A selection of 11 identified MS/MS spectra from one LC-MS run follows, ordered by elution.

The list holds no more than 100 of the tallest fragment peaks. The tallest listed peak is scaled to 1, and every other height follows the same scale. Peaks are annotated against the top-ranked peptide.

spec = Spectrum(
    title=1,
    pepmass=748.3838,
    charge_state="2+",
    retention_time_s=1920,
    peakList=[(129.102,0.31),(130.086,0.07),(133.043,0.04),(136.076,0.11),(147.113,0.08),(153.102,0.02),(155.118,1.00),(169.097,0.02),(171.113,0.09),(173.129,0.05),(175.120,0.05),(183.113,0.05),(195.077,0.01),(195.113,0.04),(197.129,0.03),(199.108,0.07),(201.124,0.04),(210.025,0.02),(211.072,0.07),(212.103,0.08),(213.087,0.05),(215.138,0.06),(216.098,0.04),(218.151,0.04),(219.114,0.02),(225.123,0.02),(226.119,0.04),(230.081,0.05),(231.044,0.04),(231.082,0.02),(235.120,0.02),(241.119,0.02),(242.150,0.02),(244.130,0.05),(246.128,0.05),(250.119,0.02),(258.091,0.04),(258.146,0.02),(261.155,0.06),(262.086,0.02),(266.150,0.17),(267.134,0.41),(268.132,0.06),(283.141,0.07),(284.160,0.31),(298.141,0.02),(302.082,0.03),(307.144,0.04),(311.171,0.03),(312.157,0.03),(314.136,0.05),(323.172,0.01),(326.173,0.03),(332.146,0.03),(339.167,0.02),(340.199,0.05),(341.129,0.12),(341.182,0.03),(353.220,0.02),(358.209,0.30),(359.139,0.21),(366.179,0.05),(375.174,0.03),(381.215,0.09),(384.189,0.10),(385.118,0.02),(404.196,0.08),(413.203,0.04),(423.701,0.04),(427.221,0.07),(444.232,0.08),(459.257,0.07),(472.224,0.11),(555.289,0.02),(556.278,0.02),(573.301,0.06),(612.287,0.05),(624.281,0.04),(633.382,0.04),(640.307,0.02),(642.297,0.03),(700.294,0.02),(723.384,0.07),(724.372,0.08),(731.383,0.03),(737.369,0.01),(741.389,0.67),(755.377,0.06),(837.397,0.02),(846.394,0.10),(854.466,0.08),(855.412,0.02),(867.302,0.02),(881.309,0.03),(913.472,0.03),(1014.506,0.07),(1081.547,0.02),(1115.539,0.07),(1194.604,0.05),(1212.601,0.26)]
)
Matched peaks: 147.113 is y1, 261.155 is y2, 358.209 is y3, 459.257 is y4, 573.301 is y5, 741.389 is y7, 854.466 is y8, 1014.506 is y9, 1212.601 is y11, 284.160 is b2, 381.215 is b3, 642.297 is b5, 755.377 is b6, 129.102 is y1-H2O, 130.086 is y1-NH3, 244.130 is y2-NH3, 340.199 is y3-H2O, 341.182 is y3-NH3, 555.289 is y5-H2O, 556.278 is y5-NH3, 723.384 is y7-H2O, 1194.604 is y11-H2O, 266.150 is b2-H2O, 267.134 is b2-NH3, 624.281 is b5-H2O, 737.369 is b6-H2O, 353.220 is a3, 169.097 is int. PA, 171.113 is int. PT-CO, 199.108 is int. PT, 212.103 is int. PN, 216.098 is int. NT, 262.086 is int. TC[Carbamidomethyl], 283.141 is int. PAN, 341.129 is int. PTC[Carbamidomethyl]-H2O, 359.139 is int. PTC[Carbamidomethyl], 384.189 is int. PANT, 472.224 is int. PTC[Carbamidomethyl]I, 133.043 is Imm-C(cam)
Sequence: [Delta:H(2)C(2)]-EKPTC[Carbamidomethyl]IPANTPNK
Match probability: 85%
Precursor neutral mass: 1494.753 Da

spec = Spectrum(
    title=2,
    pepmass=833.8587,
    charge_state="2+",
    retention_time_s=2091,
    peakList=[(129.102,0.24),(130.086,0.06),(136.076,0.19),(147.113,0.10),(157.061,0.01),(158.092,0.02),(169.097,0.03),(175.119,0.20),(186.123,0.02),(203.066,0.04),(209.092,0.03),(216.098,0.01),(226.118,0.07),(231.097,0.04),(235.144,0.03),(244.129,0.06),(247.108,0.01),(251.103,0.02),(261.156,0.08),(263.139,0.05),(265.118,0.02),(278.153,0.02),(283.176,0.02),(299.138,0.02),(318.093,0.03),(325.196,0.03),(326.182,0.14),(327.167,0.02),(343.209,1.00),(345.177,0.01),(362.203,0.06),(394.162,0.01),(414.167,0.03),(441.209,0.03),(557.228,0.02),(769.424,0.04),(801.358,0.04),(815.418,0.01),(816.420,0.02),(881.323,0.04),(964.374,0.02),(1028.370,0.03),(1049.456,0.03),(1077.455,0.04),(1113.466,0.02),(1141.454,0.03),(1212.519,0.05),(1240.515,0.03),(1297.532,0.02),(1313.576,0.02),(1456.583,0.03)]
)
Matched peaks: 147.113 is y1, 261.156 is y2, 362.203 is y3, 203.066 is b2, 318.093 is b3, 881.323 is b7, 1028.370 is b8, 1141.454 is b9, 129.102 is y1-H2O, 130.086 is y1-NH3, 244.129 is y2-NH3, 345.177 is y3-NH3, 1077.455 is b9-CH4SO, 1240.515 is b10-CH4SO, 801.358 is precursor-CH4SO++, 136.076 is Imm-Y
Sequence: SDDEYRDM[Oxidation]LYTNK picked at isotope +1
Match probability: 99%
Precursor neutral mass: 1665.703 Da (M+1 peak)

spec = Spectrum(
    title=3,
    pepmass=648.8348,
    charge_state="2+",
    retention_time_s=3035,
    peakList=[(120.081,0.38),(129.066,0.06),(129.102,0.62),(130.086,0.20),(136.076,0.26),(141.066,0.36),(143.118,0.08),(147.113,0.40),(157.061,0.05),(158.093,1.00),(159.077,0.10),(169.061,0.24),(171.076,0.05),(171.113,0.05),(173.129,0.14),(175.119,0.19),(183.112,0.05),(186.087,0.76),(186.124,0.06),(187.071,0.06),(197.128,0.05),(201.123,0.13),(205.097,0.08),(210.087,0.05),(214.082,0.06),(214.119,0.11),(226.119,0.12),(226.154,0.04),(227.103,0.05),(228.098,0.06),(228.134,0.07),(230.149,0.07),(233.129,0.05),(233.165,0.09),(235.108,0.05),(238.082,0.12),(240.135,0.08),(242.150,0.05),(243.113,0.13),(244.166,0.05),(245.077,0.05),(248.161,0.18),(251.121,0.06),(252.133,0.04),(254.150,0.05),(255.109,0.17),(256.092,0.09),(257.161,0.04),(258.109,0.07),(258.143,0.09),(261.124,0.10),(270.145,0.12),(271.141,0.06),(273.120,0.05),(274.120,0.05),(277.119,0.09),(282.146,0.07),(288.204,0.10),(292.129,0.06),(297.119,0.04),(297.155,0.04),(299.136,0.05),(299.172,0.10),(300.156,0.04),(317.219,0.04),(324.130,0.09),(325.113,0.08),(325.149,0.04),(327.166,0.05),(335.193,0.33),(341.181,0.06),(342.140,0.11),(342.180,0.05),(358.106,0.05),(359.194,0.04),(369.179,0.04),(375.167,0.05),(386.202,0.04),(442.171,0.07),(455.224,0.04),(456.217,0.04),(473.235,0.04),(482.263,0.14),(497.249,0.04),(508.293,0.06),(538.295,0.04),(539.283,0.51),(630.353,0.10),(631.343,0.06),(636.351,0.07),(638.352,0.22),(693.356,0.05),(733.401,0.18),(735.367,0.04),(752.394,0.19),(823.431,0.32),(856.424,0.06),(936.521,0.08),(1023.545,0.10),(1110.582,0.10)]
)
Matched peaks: 147.113 is y1, 248.161 is y2, 335.193 is y3, 482.263 is y4, 539.283 is y5, 638.352 is y6, 752.394 is y7, 823.431 is y8, 936.521 is y9, 1023.545 is y10, 1110.582 is y11, 186.087 is b2, 273.120 is b3, 473.235 is b5, 129.102 is y1-H2O, 130.086 is y1-NH3, 230.149 is y2-H2O, 735.367 is y7-NH3, 169.061 is b2-NH3, 255.109 is b3-H2O, 256.092 is b3-NH3, 342.140 is b4-H2O, 455.224 is b5-H2O, 158.093 is a2, 141.066 is int. AS-H2O, 159.077 is int. AS, 173.129 is int. SL-CO, 183.112 is int. SL-H2O, 186.124 is int. NV-CO, 201.123 is int. SL, 205.097 is int. GF, 214.119 is int. NV, 235.108 is int. FS, 271.141 is int. NVG, 274.120 is int. GFS-H2O, 292.129 is int. GFS, 299.172 is int. LAN, 342.180 is int. ANVG, 359.194 is int. ASSL, 386.202 is int. SLAN, 120.081 is Imm-F
Sequence: NASSLANVGFSTK picked at isotope +1
Match probability: 99%
Precursor neutral mass: 1295.655 Da (M+1 peak)

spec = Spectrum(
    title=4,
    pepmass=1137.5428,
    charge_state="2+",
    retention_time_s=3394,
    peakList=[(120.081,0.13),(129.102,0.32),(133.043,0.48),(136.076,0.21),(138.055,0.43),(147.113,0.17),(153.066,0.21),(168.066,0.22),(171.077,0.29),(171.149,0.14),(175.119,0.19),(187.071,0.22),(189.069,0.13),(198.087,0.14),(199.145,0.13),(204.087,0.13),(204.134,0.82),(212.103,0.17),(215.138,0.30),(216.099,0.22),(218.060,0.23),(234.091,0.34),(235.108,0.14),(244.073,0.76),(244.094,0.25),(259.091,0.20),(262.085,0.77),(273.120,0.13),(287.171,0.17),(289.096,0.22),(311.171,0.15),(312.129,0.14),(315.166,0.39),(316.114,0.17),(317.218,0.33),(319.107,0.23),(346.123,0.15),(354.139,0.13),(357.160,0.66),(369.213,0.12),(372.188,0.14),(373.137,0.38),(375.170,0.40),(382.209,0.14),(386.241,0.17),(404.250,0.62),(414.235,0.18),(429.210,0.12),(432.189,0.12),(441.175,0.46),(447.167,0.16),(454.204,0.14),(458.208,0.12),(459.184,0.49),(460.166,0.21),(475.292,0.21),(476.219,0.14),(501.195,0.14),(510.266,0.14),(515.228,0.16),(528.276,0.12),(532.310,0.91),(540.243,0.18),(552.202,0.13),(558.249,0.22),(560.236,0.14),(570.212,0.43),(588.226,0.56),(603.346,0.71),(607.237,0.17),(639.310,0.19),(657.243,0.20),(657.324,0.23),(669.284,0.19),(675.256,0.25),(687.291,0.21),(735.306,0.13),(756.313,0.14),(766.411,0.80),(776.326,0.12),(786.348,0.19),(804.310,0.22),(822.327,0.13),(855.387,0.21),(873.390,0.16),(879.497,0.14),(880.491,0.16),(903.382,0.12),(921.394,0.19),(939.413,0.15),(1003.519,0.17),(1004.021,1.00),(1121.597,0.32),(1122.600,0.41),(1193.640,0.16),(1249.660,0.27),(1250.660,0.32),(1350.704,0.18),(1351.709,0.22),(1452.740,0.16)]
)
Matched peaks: 147.113 is y1, 204.134 is y2, 317.218 is y3, 404.250 is y4, 475.292 is y5, 532.310 is y6, 603.346 is y7, 766.411 is y8, 879.497 is y9, 1121.597 is y13, 1249.660 is y15, 1350.704 is y16, 262.085 is b2, 375.170 is b3, 476.219 is b4, 129.102 is y1-H2O, 386.241 is y4-H2O, 244.073 is b2-H2O, 357.160 is b3-H2O, 458.208 is b4-H2O, 515.228 is b5-H2O, 675.256 is b6-H2O, 804.310 is b7-NH3, 133.043 is a1, 234.091 is a2, 198.087 is int. GAS-H2O, 216.099 is int. GAS, 319.107 is int. TGC[Carbamidomethyl], 432.189 is int. ITGC[Carbamidomethyl], 447.167 is int. TGC[Carbamidomethyl]Q, 136.076 is Imm-Y, 1122.600 is y13 iso1, 1250.660 is y15 iso1, 1351.709 is y16 iso1
Sequence: C[Carbamidomethyl]TITGC[Carbamidomethyl]QTTGAGGGAIYAGASLGK picked at isotope +2
Match probability: 99%
Precursor neutral mass: 2273.071 Da (M+2 peak)

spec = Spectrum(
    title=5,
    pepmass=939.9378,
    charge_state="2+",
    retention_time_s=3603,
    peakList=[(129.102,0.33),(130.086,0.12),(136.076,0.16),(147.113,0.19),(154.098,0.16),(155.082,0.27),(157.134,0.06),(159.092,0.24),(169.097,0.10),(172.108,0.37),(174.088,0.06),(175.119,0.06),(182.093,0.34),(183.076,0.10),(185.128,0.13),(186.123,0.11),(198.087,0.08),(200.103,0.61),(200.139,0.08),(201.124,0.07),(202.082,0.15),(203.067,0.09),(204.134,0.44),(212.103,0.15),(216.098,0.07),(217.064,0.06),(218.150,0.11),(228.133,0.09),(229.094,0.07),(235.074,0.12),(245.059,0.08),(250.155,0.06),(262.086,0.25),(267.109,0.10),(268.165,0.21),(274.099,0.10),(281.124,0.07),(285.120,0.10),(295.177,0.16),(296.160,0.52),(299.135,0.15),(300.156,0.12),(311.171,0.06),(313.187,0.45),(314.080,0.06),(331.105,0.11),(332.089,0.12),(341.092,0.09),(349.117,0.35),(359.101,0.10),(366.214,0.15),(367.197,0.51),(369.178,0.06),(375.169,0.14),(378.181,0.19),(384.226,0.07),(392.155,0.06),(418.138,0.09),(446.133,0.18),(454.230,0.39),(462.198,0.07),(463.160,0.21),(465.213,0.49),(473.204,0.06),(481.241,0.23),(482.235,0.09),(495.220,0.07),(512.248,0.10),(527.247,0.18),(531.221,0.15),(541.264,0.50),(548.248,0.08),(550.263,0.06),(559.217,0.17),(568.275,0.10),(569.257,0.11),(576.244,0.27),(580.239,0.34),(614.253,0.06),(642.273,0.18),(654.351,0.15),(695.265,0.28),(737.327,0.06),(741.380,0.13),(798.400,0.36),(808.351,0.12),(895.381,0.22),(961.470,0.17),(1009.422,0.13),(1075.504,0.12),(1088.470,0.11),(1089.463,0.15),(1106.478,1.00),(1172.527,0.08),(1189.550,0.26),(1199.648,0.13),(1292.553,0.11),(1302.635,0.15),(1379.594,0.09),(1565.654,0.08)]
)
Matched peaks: 147.113 is y1, 204.134 is y2, 367.197 is y3, 454.230 is y4, 541.264 is y5, 654.351 is y6, 741.380 is y7, 798.400 is y8, 961.470 is y9, 481.241 is y9++, 1075.504 is y10, 1189.550 is y11, 1302.635 is y12, 202.082 is b2, 349.117 is b3, 463.160 is b4, 576.244 is b5, 129.102 is y1-H2O, 130.086 is y1-NH3, 186.123 is y2-H2O, 1172.527 is y11-NH3, 285.120 is b3-CH4SO, 331.105 is b3-H2O, 332.089 is b3-NH3, 446.133 is b4-NH3, 512.248 is b5-CH4SO, 559.217 is b5-NH3, 174.088 is a2, 548.248 is a5, 375.169 is int. M[Oxidation]NL, 392.155 is int. NNY, 462.198 is int. SM[Oxidation]NL, 136.076 is Imm-Y
Sequence: NSM[Oxidation]NLINNYGSLSSYGK picked at isotope +1
Match probability: 99%
Precursor neutral mass: 1877.861 Da (M+1 peak)

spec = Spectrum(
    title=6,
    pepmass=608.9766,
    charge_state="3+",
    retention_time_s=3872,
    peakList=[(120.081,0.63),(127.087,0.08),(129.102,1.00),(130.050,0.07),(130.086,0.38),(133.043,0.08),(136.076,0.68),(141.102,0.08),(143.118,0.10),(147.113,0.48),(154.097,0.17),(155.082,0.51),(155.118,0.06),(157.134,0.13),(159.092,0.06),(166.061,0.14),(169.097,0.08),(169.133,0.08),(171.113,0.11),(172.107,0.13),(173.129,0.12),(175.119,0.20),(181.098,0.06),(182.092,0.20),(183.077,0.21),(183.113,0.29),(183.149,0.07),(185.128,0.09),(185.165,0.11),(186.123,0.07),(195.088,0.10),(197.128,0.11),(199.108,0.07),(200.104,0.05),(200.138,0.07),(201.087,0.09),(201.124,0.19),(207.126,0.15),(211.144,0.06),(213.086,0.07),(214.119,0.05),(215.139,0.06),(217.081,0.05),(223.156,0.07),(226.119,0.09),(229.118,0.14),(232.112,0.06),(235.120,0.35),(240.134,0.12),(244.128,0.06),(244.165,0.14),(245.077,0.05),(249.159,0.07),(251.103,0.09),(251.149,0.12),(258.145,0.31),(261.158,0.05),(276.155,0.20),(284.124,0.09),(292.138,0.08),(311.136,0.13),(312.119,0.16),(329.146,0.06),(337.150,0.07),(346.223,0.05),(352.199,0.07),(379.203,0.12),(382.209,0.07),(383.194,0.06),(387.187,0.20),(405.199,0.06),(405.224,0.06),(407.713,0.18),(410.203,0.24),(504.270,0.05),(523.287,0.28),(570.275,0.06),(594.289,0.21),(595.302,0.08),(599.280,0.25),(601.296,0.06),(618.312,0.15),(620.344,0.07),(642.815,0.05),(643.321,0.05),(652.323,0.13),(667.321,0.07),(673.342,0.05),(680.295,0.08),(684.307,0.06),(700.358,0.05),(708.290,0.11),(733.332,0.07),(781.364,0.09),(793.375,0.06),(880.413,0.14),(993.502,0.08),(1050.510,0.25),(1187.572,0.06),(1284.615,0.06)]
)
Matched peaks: 147.113 is y1, 276.155 is y2, 405.199 is y3, 504.270 is y4, 618.312 is y5, 733.332 is y6, 880.413 is y7, 1050.510 is y9, 1187.572 is y10, 594.289 is y10++, 1284.615 is y11, 642.815 is y11++, 200.104 is b2, 329.146 is b3, 129.102 is y1-H2O, 130.086 is y1-NH3, 258.145 is y2-H2O, 387.187 is y3-H2O, 244.128 is y4-NH3++, 182.092 is b2-H2O, 183.077 is b2-NH3, 311.136 is b3-H2O, 312.119 is b3-NH3, 410.203 is b4-H2O, 523.287 is b5-H2O, 620.344 is b6-H2O, 379.203 is b7-H2O++, 407.713 is b8-H2O++, 595.302 is b11-H2O++, 652.323 is b12-H2O++, 172.107 is a2, 292.138 is int. PHG, 405.224 is int. LPHG, 667.321 is int. PHGLFN[Deamidated], 120.081 is Imm-F, 643.321 is y11++ iso1
Sequence: QAEVLPHGLFN[Deamidated]NVEEK
Match probability: 95%
Precursor neutral mass: 1823.908 Da

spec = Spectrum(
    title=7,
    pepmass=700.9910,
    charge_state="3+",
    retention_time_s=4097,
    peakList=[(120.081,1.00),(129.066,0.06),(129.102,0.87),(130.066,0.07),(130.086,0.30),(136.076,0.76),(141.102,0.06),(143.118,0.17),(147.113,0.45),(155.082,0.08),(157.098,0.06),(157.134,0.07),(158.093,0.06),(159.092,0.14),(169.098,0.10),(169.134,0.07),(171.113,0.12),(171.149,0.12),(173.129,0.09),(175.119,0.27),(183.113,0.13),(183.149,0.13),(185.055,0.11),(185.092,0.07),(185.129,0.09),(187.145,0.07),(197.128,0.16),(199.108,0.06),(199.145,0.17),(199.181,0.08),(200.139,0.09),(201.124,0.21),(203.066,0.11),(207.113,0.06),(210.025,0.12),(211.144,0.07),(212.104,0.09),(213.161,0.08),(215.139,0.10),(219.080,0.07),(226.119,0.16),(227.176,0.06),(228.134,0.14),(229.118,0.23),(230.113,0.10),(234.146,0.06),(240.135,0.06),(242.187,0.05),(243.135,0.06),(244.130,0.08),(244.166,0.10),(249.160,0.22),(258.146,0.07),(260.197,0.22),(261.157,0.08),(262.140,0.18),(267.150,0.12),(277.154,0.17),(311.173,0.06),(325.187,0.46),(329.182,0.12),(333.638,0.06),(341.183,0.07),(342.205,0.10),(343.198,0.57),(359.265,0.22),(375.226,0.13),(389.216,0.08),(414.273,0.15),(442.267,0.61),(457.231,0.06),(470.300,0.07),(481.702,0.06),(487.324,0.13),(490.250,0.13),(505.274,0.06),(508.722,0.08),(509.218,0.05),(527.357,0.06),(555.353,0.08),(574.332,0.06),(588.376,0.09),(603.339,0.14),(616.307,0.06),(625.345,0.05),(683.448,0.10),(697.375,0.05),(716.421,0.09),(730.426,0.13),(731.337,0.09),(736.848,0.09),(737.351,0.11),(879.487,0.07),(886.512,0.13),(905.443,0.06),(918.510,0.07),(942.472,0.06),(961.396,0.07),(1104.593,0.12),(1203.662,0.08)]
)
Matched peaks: 147.113 is y1, 262.140 is y2, 375.226 is y3, 490.250 is y4, 603.339 is y5, 716.421 is y6, 879.487 is y7, 731.337 is b6, 961.396 is b8, 129.102 is y1-H2O, 130.086 is y1-NH3, 244.130 is y2-H2O, 203.066 is a2, 136.076 is Imm-Y
Sequence: DDSRKEDDMQYILDLDK picked at isotope +2
Match probability: 90%
Alternatives: DDSRKEDDMQ[Deamidated]YILDLDK picked at isotope +1, 5%
A deamidated peptide is hard to tell from a heavier isotope of the unmodified one.
Precursor neutral mass: 2099.951 Da (M+2 peak)

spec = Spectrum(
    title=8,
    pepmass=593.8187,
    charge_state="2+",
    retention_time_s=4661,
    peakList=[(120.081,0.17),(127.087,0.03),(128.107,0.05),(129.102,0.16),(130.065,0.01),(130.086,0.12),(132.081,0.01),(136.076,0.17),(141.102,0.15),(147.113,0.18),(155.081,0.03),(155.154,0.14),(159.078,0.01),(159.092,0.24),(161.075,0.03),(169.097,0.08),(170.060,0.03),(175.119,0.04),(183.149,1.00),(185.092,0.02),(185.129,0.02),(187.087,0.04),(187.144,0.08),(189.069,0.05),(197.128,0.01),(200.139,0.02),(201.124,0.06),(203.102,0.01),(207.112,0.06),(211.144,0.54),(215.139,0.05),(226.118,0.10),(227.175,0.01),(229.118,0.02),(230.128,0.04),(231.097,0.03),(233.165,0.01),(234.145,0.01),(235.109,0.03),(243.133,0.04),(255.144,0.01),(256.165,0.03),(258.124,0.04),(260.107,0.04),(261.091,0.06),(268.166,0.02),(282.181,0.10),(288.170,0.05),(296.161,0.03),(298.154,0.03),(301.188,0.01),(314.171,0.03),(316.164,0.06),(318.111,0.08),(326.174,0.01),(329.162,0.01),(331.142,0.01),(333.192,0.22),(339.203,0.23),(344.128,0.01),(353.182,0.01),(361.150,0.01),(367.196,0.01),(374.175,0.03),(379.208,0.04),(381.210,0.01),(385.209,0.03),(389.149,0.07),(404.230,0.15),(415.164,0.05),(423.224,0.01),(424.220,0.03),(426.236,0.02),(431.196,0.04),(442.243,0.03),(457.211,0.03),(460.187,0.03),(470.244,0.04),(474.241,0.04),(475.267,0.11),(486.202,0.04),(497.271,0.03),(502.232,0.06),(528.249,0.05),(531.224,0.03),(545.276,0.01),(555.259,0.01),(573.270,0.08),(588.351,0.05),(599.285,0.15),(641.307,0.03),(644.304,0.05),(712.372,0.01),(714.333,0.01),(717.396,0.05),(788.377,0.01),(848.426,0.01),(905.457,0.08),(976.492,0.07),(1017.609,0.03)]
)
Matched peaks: 147.113 is y1, 333.192 is y2, 404.230 is y3, 475.267 is y4, 588.351 is y5, 717.396 is y6, 848.426 is y7, 905.457 is y8, 976.492 is y9, 211.144 is b2, 282.181 is b3, 339.203 is b4, 470.244 is b5, 599.285 is b6, 712.372 is b7, 129.102 is y1-H2O, 130.086 is y1-NH3, 316.164 is y2-NH3, 183.149 is a2, 161.075 is int. GM-CO, 185.129 is int. LA, 189.069 is int. GM, 215.139 is int. EL-CO, 230.128 is int. AW-CO, 243.133 is int. EL, 256.165 is int. LAA, 258.124 is int. AW, 260.107 is int. AGM, 261.091 is int. ME, 296.161 is int. ELA-H2O, 314.171 is int. ELA, 318.111 is int. GME, 329.162 is int. AAW, 331.142 is int. AAGM, 374.175 is int. MEL, 385.209 is int. ELAA, 389.149 is int. AGME, 431.196 is int. GMEL, 442.243 is int. LAAW, 159.092 is Imm-W
Sequence: [Delta:H(2)C(2)]-LAAGMELAAWK
Match probability: 90%
Precursor neutral mass: 1185.623 Da

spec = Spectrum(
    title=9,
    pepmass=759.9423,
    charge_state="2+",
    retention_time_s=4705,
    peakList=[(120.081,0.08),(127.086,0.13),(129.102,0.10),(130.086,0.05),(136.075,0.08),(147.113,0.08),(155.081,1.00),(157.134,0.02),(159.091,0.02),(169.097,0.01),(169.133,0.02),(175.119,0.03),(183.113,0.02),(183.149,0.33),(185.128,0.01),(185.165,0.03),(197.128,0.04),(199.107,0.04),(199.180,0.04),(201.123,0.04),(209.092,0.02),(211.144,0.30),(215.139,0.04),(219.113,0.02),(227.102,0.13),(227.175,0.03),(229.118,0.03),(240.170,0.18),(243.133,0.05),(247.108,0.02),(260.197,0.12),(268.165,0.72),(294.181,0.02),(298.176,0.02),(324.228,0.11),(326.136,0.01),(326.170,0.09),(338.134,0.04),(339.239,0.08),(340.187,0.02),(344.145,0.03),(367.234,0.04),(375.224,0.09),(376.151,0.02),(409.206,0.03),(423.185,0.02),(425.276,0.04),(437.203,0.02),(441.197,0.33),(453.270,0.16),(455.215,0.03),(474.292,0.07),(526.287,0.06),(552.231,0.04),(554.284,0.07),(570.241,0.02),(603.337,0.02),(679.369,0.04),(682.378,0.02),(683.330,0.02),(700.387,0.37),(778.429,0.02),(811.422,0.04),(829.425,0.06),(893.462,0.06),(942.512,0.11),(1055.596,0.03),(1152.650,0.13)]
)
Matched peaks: 147.113 is y1, 260.197 is y2, 375.224 is y3, 474.292 is y4, 603.337 is y5, 700.387 is y6, 829.425 is y7, 942.512 is y8, 1055.596 is y9, 1152.650 is y10, 155.081 is b2, 268.165 is b3, 367.234 is b4, 129.102 is y1-H2O, 130.086 is y1-NH3, 682.378 is y6-H2O, 811.422 is y7-H2O, 127.086 is a2, 240.170 is a3, 339.239 is a4, 169.133 is int. VP-CO, 183.149 is int. PI-CO, 197.128 is int. VP, 199.107 is int. EP-CO, 199.180 is int. II-CO, 201.123 is int. EV-CO, 209.092 is int. EP-H2O, 211.144 is int. PI, 215.139 is int. IE-CO, 227.102 is int. EP, 227.175 is int. II, 229.118 is int. EV, 243.133 is int. IE, 324.228 is int. PII, 326.136 is int. EVD-H2O, 326.170 is int. PEV, 340.187 is int. IEP, 344.145 is int. EVD, 441.197 is int. PEVD, 453.270 is int. PIIE, 455.215 is int. EPEV, 554.284 is int. PEVDI, 679.369 is int. PIIEPE
Sequence: [Delta:H(2)C(2)]-AGLVPIIEPEVDIK
Match probability: 85%
Precursor neutral mass: 1517.870 Da

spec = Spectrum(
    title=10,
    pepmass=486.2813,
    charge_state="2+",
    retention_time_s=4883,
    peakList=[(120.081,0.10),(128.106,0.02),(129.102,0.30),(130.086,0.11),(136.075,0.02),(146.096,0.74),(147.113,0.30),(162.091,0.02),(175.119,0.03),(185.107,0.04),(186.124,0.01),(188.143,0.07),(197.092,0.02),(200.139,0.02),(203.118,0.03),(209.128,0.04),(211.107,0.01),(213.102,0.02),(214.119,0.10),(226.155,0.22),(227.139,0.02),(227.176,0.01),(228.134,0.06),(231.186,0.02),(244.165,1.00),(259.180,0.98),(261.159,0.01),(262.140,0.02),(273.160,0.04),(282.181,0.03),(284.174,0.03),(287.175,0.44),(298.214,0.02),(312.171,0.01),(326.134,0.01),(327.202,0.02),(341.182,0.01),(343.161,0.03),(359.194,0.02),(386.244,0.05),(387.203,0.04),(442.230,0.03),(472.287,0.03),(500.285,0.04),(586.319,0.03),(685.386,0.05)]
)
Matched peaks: 147.113 is y1, 244.165 is y2, 359.194 is y3, 586.319 is y5, 685.386 is y6, 287.175 is b2, 386.244 is b3, 500.285 is b4, 129.102 is y1-H2O, 130.086 is y1-NH3, 226.155 is y2-H2O, 227.139 is y2-NH3, 341.182 is y3-H2O, 259.180 is a2, 186.124 is int. VN-CO, 200.139 is int. NL-CO, 214.119 is int. VN, 228.134 is int. NL, 327.202 is int. VNL, 343.161 is int. NLD, 442.230 is int. VNLD, 120.081 is Imm-F
Sequence: [Delta:H(2)C(2)]-LFVNLDPK
Match probability: 90%
Precursor neutral mass: 970.548 Da

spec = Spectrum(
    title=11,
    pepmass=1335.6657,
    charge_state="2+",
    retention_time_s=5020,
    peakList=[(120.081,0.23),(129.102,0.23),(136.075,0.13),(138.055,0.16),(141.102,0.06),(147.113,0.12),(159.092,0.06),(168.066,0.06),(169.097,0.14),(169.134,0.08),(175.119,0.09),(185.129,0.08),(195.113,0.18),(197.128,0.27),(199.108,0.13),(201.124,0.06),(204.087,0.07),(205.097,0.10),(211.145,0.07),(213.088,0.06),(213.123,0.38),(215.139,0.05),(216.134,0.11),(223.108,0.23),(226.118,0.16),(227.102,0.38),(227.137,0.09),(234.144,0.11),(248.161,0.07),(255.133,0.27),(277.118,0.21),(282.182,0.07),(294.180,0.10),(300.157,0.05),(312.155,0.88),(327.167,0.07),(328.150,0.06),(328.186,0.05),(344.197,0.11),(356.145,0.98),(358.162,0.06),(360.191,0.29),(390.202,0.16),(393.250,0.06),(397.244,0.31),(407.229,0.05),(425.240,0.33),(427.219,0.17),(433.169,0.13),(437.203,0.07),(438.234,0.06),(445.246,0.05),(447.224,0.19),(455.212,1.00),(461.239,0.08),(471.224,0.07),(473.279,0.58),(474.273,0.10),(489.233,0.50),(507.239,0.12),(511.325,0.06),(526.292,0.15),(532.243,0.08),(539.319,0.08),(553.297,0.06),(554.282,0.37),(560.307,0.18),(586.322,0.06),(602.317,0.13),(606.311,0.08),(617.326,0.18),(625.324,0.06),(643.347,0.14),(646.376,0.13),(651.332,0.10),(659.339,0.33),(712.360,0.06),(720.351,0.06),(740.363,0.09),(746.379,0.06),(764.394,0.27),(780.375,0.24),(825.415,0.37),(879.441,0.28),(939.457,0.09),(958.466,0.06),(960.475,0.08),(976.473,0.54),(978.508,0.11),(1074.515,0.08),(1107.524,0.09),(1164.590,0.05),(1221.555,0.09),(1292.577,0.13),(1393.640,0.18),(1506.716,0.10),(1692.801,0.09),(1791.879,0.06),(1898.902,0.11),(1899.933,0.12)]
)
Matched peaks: 147.113 is y1, 248.161 is y2, 473.279 is y4, 560.307 is y5, 617.326 is y6, 764.394 is y7, 976.473 is y9, 1107.524 is y10, 1221.555 is y11, 1292.577 is y12, 1393.640 is y13, 1506.716 is y14, 1692.801 is y15, 255.133 is b2, 312.155 is b3, 425.240 is b4, 651.332 is b6, 780.375 is b7, 879.441 is b8, 978.508 is b9, 1164.590 is b10, 1791.879 is b16, 129.102 is y1-H2O, 746.379 is y7-H2O, 958.466 is y9-H2O, 407.229 is b4-H2O, 227.137 is a2, 397.244 is a4, 300.157 is int. EGL, 327.167 is int. PQT, 328.186 is int. EVV, 356.145 is int. PEE, 358.162 is int. EEV, 455.212 is int. PEEV, 554.282 is int. PEEVV, 740.363 is int. PEEVVW, 120.081 is Imm-F, 159.092 is Imm-W
Sequence: [Delta:H(2)C(2)]-VEGLPEEVVWLTANMPDFGSPQTK
Match probability: 90%
Precursor neutral mass: 2669.317 Da

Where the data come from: The sample was sourced from Treponema denticola ATCC 35405. Sample details: strain: ATCC 35405. Enzymatic digestion was performed using trypsin. For these measurements the instrument was Q Exactive.